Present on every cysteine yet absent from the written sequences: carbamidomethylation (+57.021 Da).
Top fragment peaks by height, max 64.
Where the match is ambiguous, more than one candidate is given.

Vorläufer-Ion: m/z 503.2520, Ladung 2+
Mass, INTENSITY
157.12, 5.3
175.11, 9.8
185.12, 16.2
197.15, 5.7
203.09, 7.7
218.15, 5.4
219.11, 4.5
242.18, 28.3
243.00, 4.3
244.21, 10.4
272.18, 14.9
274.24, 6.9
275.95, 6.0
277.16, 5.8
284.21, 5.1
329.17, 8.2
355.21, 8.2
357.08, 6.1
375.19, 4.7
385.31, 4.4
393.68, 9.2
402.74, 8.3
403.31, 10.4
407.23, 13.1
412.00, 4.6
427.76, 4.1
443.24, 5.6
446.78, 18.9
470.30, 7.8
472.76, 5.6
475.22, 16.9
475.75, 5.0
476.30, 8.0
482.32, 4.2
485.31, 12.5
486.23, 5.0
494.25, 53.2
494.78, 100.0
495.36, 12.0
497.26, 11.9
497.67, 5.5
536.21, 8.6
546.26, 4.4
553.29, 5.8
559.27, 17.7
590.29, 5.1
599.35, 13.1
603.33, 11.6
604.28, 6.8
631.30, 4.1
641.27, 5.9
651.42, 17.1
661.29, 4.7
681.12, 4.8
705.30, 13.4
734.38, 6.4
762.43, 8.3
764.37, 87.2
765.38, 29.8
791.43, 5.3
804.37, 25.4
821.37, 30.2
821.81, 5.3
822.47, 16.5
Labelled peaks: y1+ = 175.11; b2+ = 185.12; a3+ = 244.21; b3+ = 272.18; y2+ = 274.24; a4+ = 375.19; y3+ or b4+ = 403.31; y8++ = 446.78; p-H2O++ = 494.25; y5+ or b6+ = 603.33; y6+ = 734.38; y7-NH3+ = 804.37; y7+ = 821.37
Candidate sequences:
1. LASMEAEVR, secure
Precursor error: -6.6 ppm | Intensity explained: 26% | Backbone bonds with an ion: 5 of 8 | Source protein: PDZ domain-containing protein (AB1Y20_004068, A0AB34J9H9) | Position in protein: 305-313 | Species: Prymnesium parvum | Neutral mass: 1004.489 Da | Order taken from the database: M4-E7

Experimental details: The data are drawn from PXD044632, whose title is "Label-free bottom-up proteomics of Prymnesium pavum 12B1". The sample derives from Prymnesium parvum. The sample was digested using trypsin. Instrument used: Orbitrap Fusion. Fragmentation used: CID. Low-resolution MS/MS; allow 0.5 m/z on fragment masses.